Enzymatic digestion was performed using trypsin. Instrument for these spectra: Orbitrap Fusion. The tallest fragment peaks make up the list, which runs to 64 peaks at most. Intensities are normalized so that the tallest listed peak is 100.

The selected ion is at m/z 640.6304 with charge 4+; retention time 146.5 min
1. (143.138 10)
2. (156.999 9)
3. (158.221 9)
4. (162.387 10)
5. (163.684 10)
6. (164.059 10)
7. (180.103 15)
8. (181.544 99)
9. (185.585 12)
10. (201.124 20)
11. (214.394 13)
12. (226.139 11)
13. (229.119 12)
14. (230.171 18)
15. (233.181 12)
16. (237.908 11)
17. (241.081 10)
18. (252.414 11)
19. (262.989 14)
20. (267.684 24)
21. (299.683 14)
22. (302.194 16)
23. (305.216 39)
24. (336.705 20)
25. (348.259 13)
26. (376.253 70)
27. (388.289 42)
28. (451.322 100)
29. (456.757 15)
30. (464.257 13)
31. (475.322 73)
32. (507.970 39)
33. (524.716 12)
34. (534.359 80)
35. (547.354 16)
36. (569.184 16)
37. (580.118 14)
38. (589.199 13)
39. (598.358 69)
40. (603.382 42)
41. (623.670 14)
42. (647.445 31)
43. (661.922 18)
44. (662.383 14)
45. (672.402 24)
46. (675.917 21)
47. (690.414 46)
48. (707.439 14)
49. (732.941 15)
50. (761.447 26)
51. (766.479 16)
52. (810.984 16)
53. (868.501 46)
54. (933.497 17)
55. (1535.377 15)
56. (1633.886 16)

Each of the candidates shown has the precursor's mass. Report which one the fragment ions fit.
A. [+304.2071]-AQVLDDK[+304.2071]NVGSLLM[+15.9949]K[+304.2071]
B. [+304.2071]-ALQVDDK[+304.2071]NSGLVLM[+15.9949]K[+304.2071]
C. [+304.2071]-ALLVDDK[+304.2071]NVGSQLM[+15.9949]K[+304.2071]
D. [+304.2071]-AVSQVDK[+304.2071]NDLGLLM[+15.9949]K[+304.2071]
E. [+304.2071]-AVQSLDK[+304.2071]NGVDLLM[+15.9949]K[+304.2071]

Candidate E. Matched b and y fragment ions: 6 for A, 4 for B, 4 for C, 7 for D and 12 for E.

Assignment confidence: firm
Annotated peaks: 201.124 (internal SL), 229.119 (internal LD), 267.684 (y2-CH4SO²⁺), 299.683 (y2²⁺), 305.216 (tag ion), 348.259 (a1), 376.253 (b1), 451.322 (y1), 475.322 (b2), 534.359 (y2-CH4SO), 547.354 (internal K[+304.2071]N), 598.358 (y2), 603.382 (b3), 647.445 (y3-CH4SO), 662.383 (internal DK[+304.2071]N), 672.402 (b4-H2O), 675.917 (b7²⁺), 690.414 (b4), 732.941 (b8²⁺), 761.447 (b9²⁺), 810.984 (b10²⁺), 868.501 (b11²⁺)